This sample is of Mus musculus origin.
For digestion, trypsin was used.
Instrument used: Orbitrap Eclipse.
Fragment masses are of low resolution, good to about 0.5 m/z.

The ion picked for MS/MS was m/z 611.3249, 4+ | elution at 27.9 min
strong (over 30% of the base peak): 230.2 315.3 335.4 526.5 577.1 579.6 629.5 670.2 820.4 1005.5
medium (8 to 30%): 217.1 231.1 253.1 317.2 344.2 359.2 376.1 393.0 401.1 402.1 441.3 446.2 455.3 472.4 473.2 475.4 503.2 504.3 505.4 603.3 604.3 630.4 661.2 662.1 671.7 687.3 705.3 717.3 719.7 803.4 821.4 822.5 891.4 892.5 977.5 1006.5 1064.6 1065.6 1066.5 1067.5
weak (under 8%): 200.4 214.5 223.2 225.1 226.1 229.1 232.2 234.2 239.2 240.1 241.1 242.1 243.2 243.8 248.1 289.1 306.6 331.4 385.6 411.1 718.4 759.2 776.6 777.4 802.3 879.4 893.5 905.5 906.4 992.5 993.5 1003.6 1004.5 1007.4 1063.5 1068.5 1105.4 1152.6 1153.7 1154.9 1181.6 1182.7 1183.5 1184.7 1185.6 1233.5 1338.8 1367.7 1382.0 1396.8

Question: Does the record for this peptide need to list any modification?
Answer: Yes, modified as follows: a TMT 6/10/11-plex tag on the N-terminus and a TMT 6/10/11-plex tag on K17.

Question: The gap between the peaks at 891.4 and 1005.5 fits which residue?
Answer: The gap equals 114.1 and corresponds to asparagine (N), which has a residue mass of 114.0.

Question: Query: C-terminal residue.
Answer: Arginine, symbol R.

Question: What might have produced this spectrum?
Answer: [+229.1629]-ESGTTDANVWTGLHDPK[+229.1629]R
P(correct): 99%

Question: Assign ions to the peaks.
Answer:
315.3 → y(3)^2
359.2 → b(1)
441.3 → y(5)^2 or y(9)-H2O^3
446.2 → b(2)
475.4 → a(3)
503.2 → b(3)
504.3 → b(3) iso1
526.5 → y(7)^2
577.1 → y(8)^2
604.3 → b(4)
629.5 → y(3)
630.4 → y(3) iso1
670.2 → y(9)^2
687.3 → b(5)-H2O or b(11)-H2O^2
705.3 → b(5)
719.7 → y(10)^2
776.6 → y(11)^2
802.3 → b(6)-H2O
820.4 → b(6)
821.4 → b(6) iso1
891.4 → b(7)
892.5 → b(7) iso1
977.5 → y(6)-NH3 or a(8)
1005.5 → b(8)
1006.5 → b(8) iso1
1152.6 → y(8)
1153.7 → y(8) iso1
1338.8 → y(9)